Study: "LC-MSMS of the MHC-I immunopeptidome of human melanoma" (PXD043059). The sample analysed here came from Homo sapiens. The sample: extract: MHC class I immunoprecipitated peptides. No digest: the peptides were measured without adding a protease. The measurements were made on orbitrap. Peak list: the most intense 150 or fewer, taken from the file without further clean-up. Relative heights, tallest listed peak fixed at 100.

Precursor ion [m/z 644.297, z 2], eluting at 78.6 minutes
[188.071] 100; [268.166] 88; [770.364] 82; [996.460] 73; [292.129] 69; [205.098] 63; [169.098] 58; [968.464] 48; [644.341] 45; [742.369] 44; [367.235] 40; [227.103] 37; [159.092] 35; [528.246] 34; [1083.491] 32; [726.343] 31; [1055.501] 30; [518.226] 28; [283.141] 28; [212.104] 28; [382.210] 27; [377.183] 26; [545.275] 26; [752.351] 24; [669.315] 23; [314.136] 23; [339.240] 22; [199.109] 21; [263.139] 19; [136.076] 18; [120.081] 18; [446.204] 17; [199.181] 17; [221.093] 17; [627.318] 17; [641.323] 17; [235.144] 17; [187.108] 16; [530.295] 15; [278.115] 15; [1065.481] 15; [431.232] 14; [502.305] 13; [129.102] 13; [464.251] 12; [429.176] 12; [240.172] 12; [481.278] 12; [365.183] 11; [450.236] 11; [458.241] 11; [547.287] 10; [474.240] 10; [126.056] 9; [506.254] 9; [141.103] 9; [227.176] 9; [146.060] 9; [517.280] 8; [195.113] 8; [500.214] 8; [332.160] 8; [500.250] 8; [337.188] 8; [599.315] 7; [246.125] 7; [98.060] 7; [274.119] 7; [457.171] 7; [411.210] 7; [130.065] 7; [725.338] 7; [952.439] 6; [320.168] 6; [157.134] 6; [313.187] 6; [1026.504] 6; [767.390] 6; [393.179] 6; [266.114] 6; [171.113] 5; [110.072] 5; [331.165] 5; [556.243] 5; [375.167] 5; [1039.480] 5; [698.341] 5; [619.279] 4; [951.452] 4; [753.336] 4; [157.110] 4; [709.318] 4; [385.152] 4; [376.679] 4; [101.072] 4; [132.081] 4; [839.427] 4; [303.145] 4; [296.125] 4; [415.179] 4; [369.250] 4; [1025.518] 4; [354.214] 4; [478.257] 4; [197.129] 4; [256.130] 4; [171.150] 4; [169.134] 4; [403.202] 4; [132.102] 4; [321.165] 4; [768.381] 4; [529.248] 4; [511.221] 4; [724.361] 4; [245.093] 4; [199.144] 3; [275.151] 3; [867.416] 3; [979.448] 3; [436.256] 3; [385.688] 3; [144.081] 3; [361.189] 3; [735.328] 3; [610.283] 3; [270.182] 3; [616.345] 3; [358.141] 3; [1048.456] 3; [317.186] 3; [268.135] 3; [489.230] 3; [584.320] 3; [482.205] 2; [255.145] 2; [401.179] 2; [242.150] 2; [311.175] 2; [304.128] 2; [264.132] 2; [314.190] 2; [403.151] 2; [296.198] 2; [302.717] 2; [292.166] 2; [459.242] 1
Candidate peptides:
* RYWYTPESW	99%
Elemental formula: C63H78N14O16
Bonds covered: 6 of 8
Protein: Constitutive coactivator of peroxisome proliferator-activated receptor gamma (FAM120B, Q96EK7)
Organism: Homo sapiens
Order not fixed by the main ion series: R1-W3
Interpreted peaks:
136.076 imm Y
159.092 imm W
205.098 y1
274.119 y2-H2O
292.129 y2
296.125 PES-H2O internal
303.145 b2-NH3
314.136 PES internal
376.679 b5-H2O++
385.688 b5++
478.257 a3
489.230 b3-NH3
500.214 y4-H2O
506.254 b3
518.226 y4
619.279 y5
641.323 a4
669.315 b4
742.369 a5
752.351 b5-H2O
753.336 b5-NH3
770.364 b5
839.427 a6
867.416 b6
968.464 a7
996.460 b7
1055.501 a8
1065.481 b8-H2O
1083.491 b8